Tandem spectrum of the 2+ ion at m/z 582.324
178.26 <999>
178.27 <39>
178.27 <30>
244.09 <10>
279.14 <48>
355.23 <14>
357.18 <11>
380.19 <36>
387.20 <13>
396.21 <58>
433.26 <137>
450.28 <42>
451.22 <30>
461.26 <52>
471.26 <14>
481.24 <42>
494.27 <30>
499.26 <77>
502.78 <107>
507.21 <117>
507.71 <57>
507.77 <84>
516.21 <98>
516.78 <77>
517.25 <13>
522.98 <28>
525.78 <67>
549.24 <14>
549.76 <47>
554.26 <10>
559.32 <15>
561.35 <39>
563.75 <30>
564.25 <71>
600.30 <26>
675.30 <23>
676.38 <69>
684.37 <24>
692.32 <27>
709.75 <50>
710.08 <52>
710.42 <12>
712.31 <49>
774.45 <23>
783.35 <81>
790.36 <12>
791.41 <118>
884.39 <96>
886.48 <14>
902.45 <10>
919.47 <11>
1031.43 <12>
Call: RLYKDDQLL (prob. 0.99)
PTMs: none | Explained intensity: 19% | Cleavages seen: 6 of 8 | From protein: Elongin-B (ELOB, Q15370) | Protein positions: 43-51 | Neutral mass: 1162.633 Da
Interpreted peaks:
* 433.26 = b3+
* 561.35 = b4+
* 676.38 = b5+
* 791.41 = b6+
* 396.21 = b6++
* 919.47 = b7+
* 516.78 = b8++
* 355.23 = y3-H2O+
* 387.20 = b6-H2O++
* 507.77 = b8-H2O++

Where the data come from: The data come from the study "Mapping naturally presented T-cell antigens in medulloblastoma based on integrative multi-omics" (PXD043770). Taxonomy: Homo sapiens. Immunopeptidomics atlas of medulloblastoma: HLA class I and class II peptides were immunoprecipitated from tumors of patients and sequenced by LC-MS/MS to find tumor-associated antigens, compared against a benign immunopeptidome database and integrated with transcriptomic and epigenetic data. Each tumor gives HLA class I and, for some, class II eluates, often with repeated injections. Experimental condition: material: brain tumor tissue; clinical group: medulloblastoma; extract: HLA class I immunoprecipitation (W6/32). The peptides under study were measured in the absence of a protease digestion step. The instrument was Orbitrap Fusion Lumos, and the fragmentation method was CID.